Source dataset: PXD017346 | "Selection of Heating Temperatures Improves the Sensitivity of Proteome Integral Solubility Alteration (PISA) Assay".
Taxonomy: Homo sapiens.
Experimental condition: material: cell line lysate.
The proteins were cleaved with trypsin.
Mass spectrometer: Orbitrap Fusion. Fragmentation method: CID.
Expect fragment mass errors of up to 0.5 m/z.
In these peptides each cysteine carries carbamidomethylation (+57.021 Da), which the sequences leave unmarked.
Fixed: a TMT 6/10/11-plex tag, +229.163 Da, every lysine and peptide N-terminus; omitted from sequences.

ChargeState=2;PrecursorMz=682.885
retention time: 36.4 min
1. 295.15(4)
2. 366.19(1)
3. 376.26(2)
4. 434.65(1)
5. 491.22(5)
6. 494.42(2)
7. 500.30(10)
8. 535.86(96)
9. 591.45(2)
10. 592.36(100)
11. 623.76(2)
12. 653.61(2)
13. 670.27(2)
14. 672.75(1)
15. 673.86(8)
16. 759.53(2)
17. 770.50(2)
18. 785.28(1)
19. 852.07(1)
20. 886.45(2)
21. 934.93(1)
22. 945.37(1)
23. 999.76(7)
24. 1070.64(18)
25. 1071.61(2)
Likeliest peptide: QALQDTLALY
Reliability: 90%
Mods: only the fixed ones | Chemical formula: C59[13C]4H102N13[15N]O19 | Share of listed intensity explained: 13% | Bond coverage: 3 of 9 | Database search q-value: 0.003 | Protein match: Spectrin beta chain, non-erythrocytic 1 (SPTBN1, Q01082) | Position in protein: 843-852 | Neutral mass: 1363.755 Da | Specificity: one end was not made by the enzyme
Fragment assignments:
* 295.15 = y2+
* 366.19 = y3+
* 673.86 = precursor-H2O++
* 886.45 = b6+
* 1070.64 = b8+
* 1071.61 = b8+ 13C